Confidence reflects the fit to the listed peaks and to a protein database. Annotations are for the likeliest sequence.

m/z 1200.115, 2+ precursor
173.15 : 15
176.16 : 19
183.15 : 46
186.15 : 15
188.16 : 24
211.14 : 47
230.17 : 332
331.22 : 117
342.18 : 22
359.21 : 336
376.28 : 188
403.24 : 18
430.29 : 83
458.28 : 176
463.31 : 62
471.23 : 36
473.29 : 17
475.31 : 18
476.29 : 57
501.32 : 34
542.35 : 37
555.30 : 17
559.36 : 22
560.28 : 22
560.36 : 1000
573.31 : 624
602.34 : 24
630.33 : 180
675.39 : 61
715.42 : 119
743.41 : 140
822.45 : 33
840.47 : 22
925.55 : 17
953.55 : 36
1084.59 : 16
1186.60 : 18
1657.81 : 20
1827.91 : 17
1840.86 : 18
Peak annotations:
m/z 183.15: LP-CO internal
m/z 211.14: LP internal
m/z 230.17: tag ion
m/z 331.22: a_1
m/z 342.18: PIM internal
m/z 359.21: b_1
m/z 376.28: y_1
m/z 430.29: a_2
m/z 458.28: b_2
m/z 463.31: y_2
m/z 471.23: PIME internal
m/z 542.35: y_3-H2O
m/z 555.30: b_3-H2O
m/z 560.36: y_3
m/z 573.31: b_3
m/z 602.34: a_4
m/z 630.33: b_4
m/z 675.39: y_4
m/z 715.42: a_5
m/z 743.41: b_5
m/z 822.45: y_5
m/z 840.47: b_6
m/z 925.55: a_7
m/z 953.55: b_7
m/z 1084.59: b_8
m/z 1186.60: y_8
Suggested sequence: [+229.1629]-EVN[+0.9840]GLPIMESNYFDPSK[+229.1629] (confidence 99%)
Mods: a TMT 6/10/11-plex tag on the N-terminus, deamidation on N3 and a TMT 6/10/11-plex tag on K17 | Formula: C102[13C]8H169N21[15N]2O34S | Calculated monoisotopic mass: 2398.2132 Da | Backbone bonds with an ion: 14 of 16 | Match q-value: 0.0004 | Source protein: NADH dehydrogenase [ubiquinone] 1 beta subcomplex subunit 11, mitochondrial (Ndufb11, O09111) | Residues: 128-144 | Protein's organism: Mus musculus

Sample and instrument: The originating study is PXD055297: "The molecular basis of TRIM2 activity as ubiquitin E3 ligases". Species listed for the study: Homo sapiens and Mus musculus. Recorded for this sample: method: TMT isobaric labelling, high pH reversed-phase fractionation, nanoLC-MS/MS DDA; fraction: fraction 11. Digestion of the proteins employed trypsin. Fragmentation | HCD.